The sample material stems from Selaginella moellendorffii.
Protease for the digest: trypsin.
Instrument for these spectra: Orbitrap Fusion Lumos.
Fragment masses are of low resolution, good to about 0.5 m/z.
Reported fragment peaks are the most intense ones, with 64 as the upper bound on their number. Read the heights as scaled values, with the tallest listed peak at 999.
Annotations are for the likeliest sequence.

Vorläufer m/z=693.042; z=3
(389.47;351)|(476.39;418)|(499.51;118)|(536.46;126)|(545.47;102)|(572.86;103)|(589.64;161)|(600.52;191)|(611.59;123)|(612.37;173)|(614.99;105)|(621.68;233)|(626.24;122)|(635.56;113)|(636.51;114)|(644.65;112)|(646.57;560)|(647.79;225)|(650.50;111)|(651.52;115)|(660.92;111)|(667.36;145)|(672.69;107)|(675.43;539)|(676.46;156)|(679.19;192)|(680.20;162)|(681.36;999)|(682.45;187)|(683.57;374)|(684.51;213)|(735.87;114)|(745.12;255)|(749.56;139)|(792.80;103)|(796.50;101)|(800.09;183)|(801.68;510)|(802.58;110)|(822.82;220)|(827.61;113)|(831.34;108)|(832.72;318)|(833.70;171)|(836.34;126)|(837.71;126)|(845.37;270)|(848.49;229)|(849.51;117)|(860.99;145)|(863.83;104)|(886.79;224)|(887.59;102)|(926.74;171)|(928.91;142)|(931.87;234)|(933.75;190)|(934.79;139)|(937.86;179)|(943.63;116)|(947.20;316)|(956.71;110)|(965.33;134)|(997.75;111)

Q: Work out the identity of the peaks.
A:
389.47	y3+ +TLR
476.39	y4+ +S
589.64	y5+ +L
646.57	y6+ +G
832.72	y7+ +W
933.75	y8+ +T
626.24	y11++ +VAF
600.52	b6+
827.61	b8+ +NL
926.74	b9+ +V
997.75	b10+ +A
499.51	b10++
745.12	b14++
801.68	b15++ +L
845.37	b16++ +S
833.70	y7+ M+1
934.79	y8+ M+1

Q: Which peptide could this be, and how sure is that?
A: NATEAINLVAFTWGLSTLR
Confidence: 99%

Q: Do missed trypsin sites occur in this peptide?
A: No.

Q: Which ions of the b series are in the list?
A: b6, b8, b9, b10, b14, b15 and b16.

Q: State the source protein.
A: cysteine desulfurase (SELMODRAFT_86206, D8R6F3), residues 123 to 141; it is shared, with other genes numbering 1.

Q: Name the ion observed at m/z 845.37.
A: The identity of the m/z 845.37 peak is b16++: the first 16 residues (NATEAINLVAFTWGLS), charge 2+.